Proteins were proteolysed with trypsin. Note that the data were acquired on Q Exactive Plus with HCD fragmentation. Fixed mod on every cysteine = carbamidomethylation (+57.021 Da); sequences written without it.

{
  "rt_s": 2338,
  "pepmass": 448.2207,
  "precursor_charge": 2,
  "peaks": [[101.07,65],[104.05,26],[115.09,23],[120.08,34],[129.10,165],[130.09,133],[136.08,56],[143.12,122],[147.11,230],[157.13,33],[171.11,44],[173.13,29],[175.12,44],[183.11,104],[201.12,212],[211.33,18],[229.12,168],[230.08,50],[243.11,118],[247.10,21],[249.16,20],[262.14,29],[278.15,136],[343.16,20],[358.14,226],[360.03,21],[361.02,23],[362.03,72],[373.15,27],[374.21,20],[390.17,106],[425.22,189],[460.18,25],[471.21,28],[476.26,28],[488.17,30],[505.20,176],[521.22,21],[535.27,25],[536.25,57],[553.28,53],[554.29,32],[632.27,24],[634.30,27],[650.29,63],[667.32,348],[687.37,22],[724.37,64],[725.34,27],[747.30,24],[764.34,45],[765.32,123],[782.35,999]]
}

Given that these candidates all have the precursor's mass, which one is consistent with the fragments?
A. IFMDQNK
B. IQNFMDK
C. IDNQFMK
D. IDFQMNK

Answer: C
A count of matched b and y ions gives 2 for A, 4 for B, 9 for C and 4 for D.

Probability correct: 99%
Fragment ions: imm(Q) = 101.07 | imm(M) = 104.05 | imm(F) = 120.08 | y1-H2O = 129.10 | y1-NH3 = 130.09 | y1 = 147.11 | a2 = 201.12 | b2 = 229.12 | DN internal = 230.08 | NQ internal = 243.11 | y2 = 278.15 | b3 = 343.16 | DNQ internal = 358.14 | NQF internal = 390.17 | y3 = 425.22 | b4 = 471.21 | DNQF internal = 505.20 | NQFM internal = 521.22 | y4-NH3 = 536.25 | y4 = 553.28 | y5-NH3 = 650.29 | y5 = 667.32 | y6-H2O = 764.34 | y6-NH3 = 765.32 | y6 = 782.35